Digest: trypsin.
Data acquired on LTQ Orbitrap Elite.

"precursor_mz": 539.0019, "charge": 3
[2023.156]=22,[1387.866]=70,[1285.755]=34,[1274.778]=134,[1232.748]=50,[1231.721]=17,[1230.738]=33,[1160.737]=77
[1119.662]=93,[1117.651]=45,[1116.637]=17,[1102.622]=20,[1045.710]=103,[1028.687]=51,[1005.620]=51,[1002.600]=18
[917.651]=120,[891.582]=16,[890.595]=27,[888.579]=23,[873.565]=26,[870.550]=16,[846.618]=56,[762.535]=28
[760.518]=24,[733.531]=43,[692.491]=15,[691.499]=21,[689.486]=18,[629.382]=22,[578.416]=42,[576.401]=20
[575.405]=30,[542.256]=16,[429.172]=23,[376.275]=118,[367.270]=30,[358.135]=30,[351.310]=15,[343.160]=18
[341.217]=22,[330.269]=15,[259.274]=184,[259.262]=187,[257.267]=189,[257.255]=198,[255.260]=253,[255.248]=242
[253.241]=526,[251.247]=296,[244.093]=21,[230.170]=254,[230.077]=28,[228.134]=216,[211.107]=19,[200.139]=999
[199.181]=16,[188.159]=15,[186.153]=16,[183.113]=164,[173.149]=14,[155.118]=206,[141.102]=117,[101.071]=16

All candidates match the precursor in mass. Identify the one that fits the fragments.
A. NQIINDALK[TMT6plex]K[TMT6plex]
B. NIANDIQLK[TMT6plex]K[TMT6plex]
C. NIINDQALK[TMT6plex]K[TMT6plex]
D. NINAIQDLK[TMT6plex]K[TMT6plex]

NIINDQALK[TMT6plex]K[TMT6plex], labeled C.

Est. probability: 99%
Annotation: 101.07 = immonium Q; 200.14 = a2; 211.11 = b2-NH3; 228.13 = b2; 230.17 = tag ion; 341.22 = b3; 343.16 = internal IND; 358.14 = internal NDQ; 367.27 = y2++; 376.28 = y1; 429.17 = internal NDQA; 629.38 = y7-NH3++; 733.53 = y2; 846.62 = y3; 917.65 = y4; 1028.69 = y5-NH3; 1045.71 = y5; 1160.74 = y6; 1274.78 = y7; 1387.87 = y8